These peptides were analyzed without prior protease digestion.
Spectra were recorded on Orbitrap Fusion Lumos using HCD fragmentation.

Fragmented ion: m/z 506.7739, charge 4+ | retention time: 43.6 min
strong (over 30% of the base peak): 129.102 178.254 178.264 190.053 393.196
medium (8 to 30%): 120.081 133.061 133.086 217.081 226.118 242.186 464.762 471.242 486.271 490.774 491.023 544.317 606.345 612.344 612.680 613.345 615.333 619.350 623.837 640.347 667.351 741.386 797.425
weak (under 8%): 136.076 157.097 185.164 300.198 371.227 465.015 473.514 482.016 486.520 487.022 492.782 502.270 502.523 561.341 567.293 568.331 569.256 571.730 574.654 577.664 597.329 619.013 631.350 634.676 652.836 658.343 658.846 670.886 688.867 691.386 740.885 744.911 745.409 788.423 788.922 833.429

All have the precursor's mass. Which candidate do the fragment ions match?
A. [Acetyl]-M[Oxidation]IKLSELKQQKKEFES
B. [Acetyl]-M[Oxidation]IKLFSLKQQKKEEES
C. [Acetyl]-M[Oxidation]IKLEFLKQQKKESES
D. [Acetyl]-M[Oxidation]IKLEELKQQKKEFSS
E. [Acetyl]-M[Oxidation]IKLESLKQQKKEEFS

Which one? B, [Acetyl]-M[Oxidation]IKLFSLKQQKKEEES. Totals of matched b and y ions: 9 for A, 12 for B, 9 for C, 7 for D and 7 for E.

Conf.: confident, 99%
Marked peaks: 120.081 -> immonium F, 190.053 -> b1, 217.081 -> y2-18, 490.774 -> prec-64^4+, 491.023 -> prec-64^4+ iso1, 502.270 -> prec-18^4+, 502.523 -> prec-17^4+, 544.317 -> b4, 567.293 -> y9^2+, 574.654 -> y14^3+, 597.329 -> b14^3+, 612.344 -> y15^3+, 612.680 -> y15^3+ iso1, 623.837 -> y10^2+, 640.347 -> b15^3+, 658.343 -> y11-18^2+, 658.846 -> y11-17^2+, 667.351 -> y11^2+, 691.386 -> b5, 740.885 -> y12^2+, 741.386 -> y12^2+ iso1, 788.423 -> y13-18^2+, 788.922 -> y13-17^2+, 797.425 -> y13^2+